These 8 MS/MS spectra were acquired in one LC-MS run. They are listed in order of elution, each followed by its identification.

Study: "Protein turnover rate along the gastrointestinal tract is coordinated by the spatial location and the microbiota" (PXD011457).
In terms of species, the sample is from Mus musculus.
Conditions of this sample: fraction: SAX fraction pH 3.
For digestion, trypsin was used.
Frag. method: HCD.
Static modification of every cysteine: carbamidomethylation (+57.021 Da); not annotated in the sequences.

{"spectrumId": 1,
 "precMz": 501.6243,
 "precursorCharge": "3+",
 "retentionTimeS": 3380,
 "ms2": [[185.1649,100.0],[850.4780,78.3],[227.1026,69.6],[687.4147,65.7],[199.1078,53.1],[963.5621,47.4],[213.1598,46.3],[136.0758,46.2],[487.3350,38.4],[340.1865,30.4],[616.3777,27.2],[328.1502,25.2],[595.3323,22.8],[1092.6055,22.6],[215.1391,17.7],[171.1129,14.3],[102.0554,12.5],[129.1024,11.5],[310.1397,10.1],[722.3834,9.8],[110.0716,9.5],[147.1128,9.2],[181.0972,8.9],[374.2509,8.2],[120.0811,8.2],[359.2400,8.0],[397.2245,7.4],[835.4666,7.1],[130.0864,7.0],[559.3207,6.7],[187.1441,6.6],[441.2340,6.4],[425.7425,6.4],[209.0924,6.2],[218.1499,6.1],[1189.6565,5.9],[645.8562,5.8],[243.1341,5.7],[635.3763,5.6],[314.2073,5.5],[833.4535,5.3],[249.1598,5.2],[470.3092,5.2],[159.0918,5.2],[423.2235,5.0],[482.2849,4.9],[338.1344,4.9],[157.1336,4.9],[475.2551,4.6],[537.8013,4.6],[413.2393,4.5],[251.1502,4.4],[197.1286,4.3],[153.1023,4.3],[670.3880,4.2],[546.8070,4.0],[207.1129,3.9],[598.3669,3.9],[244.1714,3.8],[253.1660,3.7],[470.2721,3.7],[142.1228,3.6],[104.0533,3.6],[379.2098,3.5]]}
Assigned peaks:
102.0554  immonium E
129.1024  y_1-H2O
130.0864  y_1-NH3
136.0758  immonium Y
147.1128  y_1
171.1129  int(TP-CO)
181.0972  int(TP-H2O)
185.1649  a_2
187.1441  int(LT-CO)
197.1286  int(LT-H2O)
199.1078  int(TP)
209.0924  int(PE-H2O)
213.1598  b_2
215.1391  int(LT)
218.1499  y_2
227.1026  int(PE)
243.1341  int(EL)
244.1714  y_4++
310.1397  int(TPE-H2O)
314.2073  b_3
328.1502  int(TPE)
340.1865  int(PEL)
374.2509  y_3
397.2245  y_10+++
425.7425  y_7++
441.2340  int(LTPE)
470.2721  int(AELR)
470.3092  y_4-NH3
482.2849  y_8++
487.3350  y_4
537.8013  y_9-H2O++
546.8070  y_9++
595.3323  y_10++
598.3669  y_5-H2O
616.3777  y_5
635.3763  b_6-H2O
645.8562  y_11++
670.3880  y_6-NH3
687.4147  y_6
833.4535  y_7-NH3
850.4780  y_7
963.5621  y_8
1092.6055  y_9
1189.6565  y_10
Leading candidate: VLTPELYAELRAK
Reliability: 99%
Other possibilities: -
Precursor error: +0.4 ppm

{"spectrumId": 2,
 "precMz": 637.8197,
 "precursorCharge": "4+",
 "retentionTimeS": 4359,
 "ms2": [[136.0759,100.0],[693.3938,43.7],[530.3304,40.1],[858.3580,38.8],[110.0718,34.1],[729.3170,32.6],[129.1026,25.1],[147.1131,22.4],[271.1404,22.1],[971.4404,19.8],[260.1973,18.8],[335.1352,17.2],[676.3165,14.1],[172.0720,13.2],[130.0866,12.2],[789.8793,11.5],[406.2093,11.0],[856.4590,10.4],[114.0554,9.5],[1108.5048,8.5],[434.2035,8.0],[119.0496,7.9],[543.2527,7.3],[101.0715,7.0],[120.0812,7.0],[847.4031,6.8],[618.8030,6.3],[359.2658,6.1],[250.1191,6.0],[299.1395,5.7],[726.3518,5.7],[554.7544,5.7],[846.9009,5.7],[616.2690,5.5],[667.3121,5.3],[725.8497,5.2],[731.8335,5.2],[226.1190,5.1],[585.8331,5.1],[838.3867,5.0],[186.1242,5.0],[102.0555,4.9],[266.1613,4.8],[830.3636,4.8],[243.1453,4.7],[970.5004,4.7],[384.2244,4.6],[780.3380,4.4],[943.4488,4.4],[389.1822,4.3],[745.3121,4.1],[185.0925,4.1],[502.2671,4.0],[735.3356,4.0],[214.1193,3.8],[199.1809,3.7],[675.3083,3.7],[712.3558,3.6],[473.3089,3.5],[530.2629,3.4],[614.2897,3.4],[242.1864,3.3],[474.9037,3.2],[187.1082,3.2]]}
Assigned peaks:
101.0715  immonium Q
102.0555  immonium E
110.0718  immonium H
114.0554  b_1
129.1026  y_1-H2O
130.0866  y_1-NH3
136.0759  immonium Y
147.1131  y_1
172.0720  int(GN)
185.0925  b_2
186.1242  int(NV-CO)
214.1193  int(NV)
242.1864  y_2-H2O
260.1973  y_2
266.1613  int(HK)
271.1404  int(GNV)
335.1352  int(YGN)
359.2658  y_3
384.2244  int(GNVL)
434.2035  int(YGNV)
473.3089  y_4
530.3304  y_5
543.2527  b_5
554.7544  b_10++
614.2897  b_6
618.8030  b_11++
667.3121  b_12-H2O++
676.3165  b_12++
693.3938  y_6
725.8497  b_13++
726.3518  b_13++ 13C
729.3170  b_7
789.8793  b_14++
830.3636  a_8
838.3867  b_15-NH3++
846.9009  b_15++
847.4031  b_15++ 13C
856.4590  y_7
858.3580  b_8
943.4488  a_9
970.5004  y_8
971.4404  b_9
1108.5048  b_10
Leading candidate: (ac)-AASRDADEIHKDVQNYYGNVLK
Reliability: 99%
Other possibilities: -
Precursor error: +5.6 ppm

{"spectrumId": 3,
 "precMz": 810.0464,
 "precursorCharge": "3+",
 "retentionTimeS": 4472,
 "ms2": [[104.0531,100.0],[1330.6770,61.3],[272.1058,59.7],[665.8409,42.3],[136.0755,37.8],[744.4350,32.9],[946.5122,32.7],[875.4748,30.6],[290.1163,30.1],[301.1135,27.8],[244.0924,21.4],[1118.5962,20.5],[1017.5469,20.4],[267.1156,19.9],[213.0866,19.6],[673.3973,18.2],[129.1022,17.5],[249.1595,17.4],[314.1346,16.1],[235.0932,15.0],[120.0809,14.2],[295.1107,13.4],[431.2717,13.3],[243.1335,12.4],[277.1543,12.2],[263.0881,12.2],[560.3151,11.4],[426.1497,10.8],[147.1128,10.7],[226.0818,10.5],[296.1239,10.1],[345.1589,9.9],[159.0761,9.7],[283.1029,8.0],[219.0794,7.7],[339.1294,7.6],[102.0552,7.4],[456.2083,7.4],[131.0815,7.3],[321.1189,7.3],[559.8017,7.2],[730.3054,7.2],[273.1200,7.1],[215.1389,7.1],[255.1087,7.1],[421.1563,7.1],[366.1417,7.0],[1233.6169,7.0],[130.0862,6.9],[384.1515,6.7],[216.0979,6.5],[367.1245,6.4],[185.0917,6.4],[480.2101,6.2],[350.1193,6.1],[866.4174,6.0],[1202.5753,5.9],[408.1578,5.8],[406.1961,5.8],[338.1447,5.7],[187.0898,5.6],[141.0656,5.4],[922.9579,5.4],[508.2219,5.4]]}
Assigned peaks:
102.0552  immonium E
104.0531  immonium M
129.1022  y_1-H2O
130.0862  y_1-NH3
131.0815  a_2
136.0755  immonium Y
141.0656  b_2-H2O
147.1128  y_1
159.0761  b_2
185.0917  int(PD-CO)
213.0866  int(PD)
215.1389  int(LE-CO)
216.0979  int(EN-CO)
219.0794  int(SM)
226.0818  int(EN-H2O)
235.0932  int(MM-CO)
243.1335  int(LE)
244.0924  int(EN)
249.1595  int(YL-CO)
255.1087  int(NGT-H2O)
263.0881  int(MM)
267.1156  int(MY-CO)
272.1058  b_3-H2O
273.1200  int(NGT)
277.1543  int(YL)
283.1029  int(ENG-H2O)
290.1163  b_3
295.1107  int(MY)
296.1239  int(TPD-H2O)
301.1135  int(ENG)
314.1346  int(TPD)
345.1589  int(AAMA)
350.1193  int(SMM)
406.1961  int(YLE)
421.1563  b_4
426.1497  int(MMY)
431.2717  y_4
456.2083  int(PDTAA)
559.8017  y_11++
560.3151  y_5
665.8409  y_13++
673.3973  y_6
744.4350  y_7
866.4174  y_17++
875.4748  y_8
922.9579  y_18++
946.5122  y_9
1017.5469  y_10
1118.5962  y_11
1233.6169  y_12
1330.6770  y_13
Leading candidate: ASMMYLENGTPDTAAMALERAGK
Reliability: 99%
Other possibilities: -
Precursor error: -2.4 ppm

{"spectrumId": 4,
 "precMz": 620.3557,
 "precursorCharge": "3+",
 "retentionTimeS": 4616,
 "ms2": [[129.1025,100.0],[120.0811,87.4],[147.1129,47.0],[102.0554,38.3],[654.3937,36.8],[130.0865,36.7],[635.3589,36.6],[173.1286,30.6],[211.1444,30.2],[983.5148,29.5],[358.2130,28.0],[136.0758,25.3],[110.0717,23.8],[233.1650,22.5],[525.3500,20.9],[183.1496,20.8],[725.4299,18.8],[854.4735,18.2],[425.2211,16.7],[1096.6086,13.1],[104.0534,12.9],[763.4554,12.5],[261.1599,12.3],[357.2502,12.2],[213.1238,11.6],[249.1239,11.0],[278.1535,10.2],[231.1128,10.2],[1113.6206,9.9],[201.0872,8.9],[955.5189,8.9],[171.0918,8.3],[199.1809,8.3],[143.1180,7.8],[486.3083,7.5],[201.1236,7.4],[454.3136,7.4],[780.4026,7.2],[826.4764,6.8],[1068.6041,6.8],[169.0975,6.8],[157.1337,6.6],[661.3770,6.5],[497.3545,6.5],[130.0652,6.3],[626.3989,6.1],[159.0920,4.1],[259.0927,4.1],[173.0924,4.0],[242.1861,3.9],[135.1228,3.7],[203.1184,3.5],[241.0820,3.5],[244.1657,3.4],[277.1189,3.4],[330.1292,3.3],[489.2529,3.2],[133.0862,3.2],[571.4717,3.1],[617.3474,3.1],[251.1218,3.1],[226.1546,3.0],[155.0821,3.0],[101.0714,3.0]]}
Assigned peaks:
102.0554  immonium E
104.0534  immonium M
120.0811  immonium F
129.1025  y_1-H2O
130.0865  y_1-NH3
147.1129  y_1
173.0924  int(AE-CO)
183.1496  int(PL-CO)
201.0872  int(AE)
211.1444  int(PL)
226.1546  int(KP)
233.1650  int(LF-CO)
241.0820  int(EE-H2O)
242.1861  int(LK)
259.0927  int(EE)
261.1599  int(LF)
278.1535  y_2
330.1292  int(EAE)
358.2130  int(PLF)
425.2211  y_3
454.3136  b_4
486.3083  int(KPLF)
489.2529  int(PLFM)
497.3545  a_5
525.3500  b_5
626.3989  a_6
635.3589  y_5
654.3937  b_6
661.3770  b_12++
725.4299  b_7
763.4554  y_6
826.4764  a_8
854.4735  b_8
955.5189  a_9
983.5148  b_9
1068.6041  a_10
1096.6086  b_10
Leading candidate: RLLAAEAEELKPLFMK
Reliability: 99%
Other possibilities: -
Precursor error: +3.6 ppm

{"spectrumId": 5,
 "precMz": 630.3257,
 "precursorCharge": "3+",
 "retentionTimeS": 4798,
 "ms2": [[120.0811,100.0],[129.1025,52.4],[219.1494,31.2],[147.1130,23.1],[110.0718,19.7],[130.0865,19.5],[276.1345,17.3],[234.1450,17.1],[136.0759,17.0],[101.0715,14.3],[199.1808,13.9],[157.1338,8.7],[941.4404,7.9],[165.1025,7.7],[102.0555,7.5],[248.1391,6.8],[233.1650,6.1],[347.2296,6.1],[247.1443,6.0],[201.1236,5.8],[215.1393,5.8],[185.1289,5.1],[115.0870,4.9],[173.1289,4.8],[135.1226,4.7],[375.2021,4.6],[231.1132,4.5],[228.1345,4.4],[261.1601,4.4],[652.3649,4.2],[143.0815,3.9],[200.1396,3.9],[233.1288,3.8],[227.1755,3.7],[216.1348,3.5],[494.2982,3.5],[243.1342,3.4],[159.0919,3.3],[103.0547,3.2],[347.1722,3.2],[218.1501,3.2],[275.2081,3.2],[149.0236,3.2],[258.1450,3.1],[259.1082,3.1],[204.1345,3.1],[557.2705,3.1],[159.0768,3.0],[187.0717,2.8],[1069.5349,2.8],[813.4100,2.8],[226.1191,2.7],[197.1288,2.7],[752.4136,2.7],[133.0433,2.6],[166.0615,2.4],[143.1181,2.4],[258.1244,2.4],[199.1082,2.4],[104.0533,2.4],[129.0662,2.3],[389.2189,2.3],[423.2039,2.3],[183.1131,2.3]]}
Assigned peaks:
101.0715  immonium Q
102.0555  immonium E
120.0811  immonium F
129.1025  y_1-H2O
130.0865  y_1-NH3
133.0433  immonium C(cam)
147.1130  y_1
159.0768  int(SA)
173.1289  int(LS-CO)
183.1131  int(LS-H2O)
200.1396  int(AK)
201.1236  int(LS)
216.1348  y_2-H2O
219.1494  a_2
228.1345  int(LN)
233.1650  int(FL-CO)
234.1450  y_2
247.1443  b_2
248.1391  int(FQ-CO)
261.1601  int(FL)
276.1345  int(FQ)
347.2296  y_3
375.2021  b_3
389.2189  int(QFL)
423.2039  int(FQF)
494.2982  y_4
652.3649  y_6
813.4100  y_14-NH3++
941.4404  y_8
1069.5349  y_9
Leading candidate: VFQFLNAKCESAFLSK
Reliability: 99%
Other possibilities: -
Precursor error: -0.0 ppm

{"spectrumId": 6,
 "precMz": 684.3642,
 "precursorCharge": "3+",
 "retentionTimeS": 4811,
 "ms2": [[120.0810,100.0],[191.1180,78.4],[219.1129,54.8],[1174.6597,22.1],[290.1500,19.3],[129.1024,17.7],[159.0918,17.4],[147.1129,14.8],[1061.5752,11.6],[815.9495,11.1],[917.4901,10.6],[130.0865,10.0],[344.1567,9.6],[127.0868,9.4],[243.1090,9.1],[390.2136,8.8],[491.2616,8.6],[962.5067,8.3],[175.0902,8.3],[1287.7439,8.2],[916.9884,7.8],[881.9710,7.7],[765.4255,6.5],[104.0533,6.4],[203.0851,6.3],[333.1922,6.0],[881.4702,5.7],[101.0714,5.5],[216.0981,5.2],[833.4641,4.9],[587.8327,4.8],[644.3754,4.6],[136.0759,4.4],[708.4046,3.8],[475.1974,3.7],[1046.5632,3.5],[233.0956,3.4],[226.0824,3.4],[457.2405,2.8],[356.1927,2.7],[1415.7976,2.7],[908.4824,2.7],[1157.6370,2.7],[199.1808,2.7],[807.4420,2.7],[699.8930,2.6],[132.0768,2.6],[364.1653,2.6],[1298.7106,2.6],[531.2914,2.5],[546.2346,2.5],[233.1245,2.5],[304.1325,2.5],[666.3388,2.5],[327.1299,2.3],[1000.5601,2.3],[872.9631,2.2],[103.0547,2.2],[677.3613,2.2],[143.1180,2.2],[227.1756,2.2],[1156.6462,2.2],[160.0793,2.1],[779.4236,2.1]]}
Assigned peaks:
101.0714  immonium Q
104.0533  immonium M
120.0810  immonium F
129.1024  y_1-H2O
130.0865  y_1-NH3
147.1129  y_1
159.0918  immonium W
175.0902  int(AM-CO)
191.1180  a_2
199.1808  int(IL-CO)
203.0851  int(AM)
216.0981  int(TN)
219.1129  b_2
227.1756  int(IL)
233.0956  int(MT)
243.1090  int(NQ)
290.1500  b_3
304.1325  int(AMT)
333.1922  y_2
344.1567  int(TNQ)
356.1927  int(NQI)
390.2136  y_3
457.2405  int(TNQI)
475.1974  int(MTNQ)
491.2616  y_4
531.2914  y_9++
587.8327  y_10++
644.3754  y_11++
677.3613  y_6
699.8930  y_12-NH3++
708.4046  y_12++
765.4255  y_13++
807.4420  y_14-NH3++
815.9495  y_14++
833.4641  y_7
872.9631  y_15-NH3++
881.4702  y_15++
881.9710  y_15++ 13C
908.4824  y_16-NH3++
916.9884  y_16++
917.4901  y_16++ 13C
962.5067  y_8
1061.5752  y_9
1156.6462  y_10-H2O
1157.6370  y_10-NH3
1174.6597  y_10
1287.7439  y_11
1415.7976  y_12
Leading candidate: AFAMTNQILVERSVTGWK
Reliability: 99%
Other possibilities: -
Precursor error: +1.8 ppm

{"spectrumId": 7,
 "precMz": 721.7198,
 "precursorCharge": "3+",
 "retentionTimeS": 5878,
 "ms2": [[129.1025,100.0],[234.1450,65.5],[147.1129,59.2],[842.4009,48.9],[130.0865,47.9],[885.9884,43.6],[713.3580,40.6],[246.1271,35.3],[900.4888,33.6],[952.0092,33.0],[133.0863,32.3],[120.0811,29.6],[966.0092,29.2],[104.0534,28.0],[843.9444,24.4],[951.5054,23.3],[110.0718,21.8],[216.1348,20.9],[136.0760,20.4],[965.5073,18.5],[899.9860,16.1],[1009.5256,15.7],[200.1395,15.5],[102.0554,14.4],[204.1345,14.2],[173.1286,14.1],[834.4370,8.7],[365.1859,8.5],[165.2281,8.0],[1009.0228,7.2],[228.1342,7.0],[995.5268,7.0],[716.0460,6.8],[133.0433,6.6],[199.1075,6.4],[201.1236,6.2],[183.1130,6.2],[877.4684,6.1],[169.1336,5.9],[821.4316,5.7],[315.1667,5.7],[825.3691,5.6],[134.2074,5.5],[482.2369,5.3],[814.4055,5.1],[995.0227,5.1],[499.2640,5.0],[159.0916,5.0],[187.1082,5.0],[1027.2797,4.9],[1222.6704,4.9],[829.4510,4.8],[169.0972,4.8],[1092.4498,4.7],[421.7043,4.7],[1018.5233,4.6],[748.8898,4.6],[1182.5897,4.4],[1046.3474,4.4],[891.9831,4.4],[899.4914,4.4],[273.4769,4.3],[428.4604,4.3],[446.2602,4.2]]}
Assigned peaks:
102.0554  immonium E
104.0534  immonium M
129.1025  y_1-H2O
130.0865  y_1-NH3
147.1129  y_1
169.0972  int(VS-H2O)
173.1286  int(SL-CO)
183.1130  int(SL-H2O)
187.1082  int(VS)
200.1395  a_2
201.1236  int(SL)
216.1348  y_2-H2O
228.1342  b_2
234.1450  y_2
365.1859  y_3
421.7043  b_7++
482.2369  b_4-NH3
499.2640  b_4
713.3580  b_6
716.0460  precursor-NH3+++
814.4055  a_7
825.3691  b_7-NH3
834.4370  b_15-H2O++
842.4009  b_7
899.9860  b_16++
900.4888  b_16++ 13C
965.5073  b_17++
966.0092  b_17++ 13C
1009.0228  b_18++
1009.5256  b_18++ 13C
Leading candidate: NLRDVDEVSSLLRTSIMSK
Reliability: 90%
Other possibilities: -
Precursor error: +0.5 ppm

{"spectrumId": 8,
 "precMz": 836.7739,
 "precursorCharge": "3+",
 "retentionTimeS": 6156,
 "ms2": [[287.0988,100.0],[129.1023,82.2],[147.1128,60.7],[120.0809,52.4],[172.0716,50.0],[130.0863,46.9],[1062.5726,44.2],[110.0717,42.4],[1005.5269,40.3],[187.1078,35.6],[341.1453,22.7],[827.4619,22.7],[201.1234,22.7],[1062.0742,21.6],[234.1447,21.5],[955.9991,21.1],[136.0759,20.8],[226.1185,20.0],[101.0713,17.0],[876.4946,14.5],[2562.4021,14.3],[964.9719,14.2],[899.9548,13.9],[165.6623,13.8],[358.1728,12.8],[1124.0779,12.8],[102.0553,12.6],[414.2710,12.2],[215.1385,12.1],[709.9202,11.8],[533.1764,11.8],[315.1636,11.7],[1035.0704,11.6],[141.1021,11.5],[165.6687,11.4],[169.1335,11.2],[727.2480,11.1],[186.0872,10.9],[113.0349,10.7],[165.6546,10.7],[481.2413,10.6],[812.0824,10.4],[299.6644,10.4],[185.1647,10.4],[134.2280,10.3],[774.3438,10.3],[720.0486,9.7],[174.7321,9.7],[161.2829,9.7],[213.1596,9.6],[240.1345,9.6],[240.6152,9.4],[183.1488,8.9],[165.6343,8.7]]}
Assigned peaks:
102.0553  immonium E
120.0809  immonium F
129.1023  y_1-H2O
130.0863  y_1-NH3
147.1128  y_1
172.0716  b_2
234.1447  y_2
287.0988  b_3
481.2413  b_5-H2O
955.9991  y_16++
1005.5269  y_17++
1062.0742  y_18++
1062.5726  y_18++ 13C
Leading candidate: GNDVLVIECNLRASRSFPFVSK
Reliability: 90%
Other possibilities: -
Precursor error: +1.7 ppm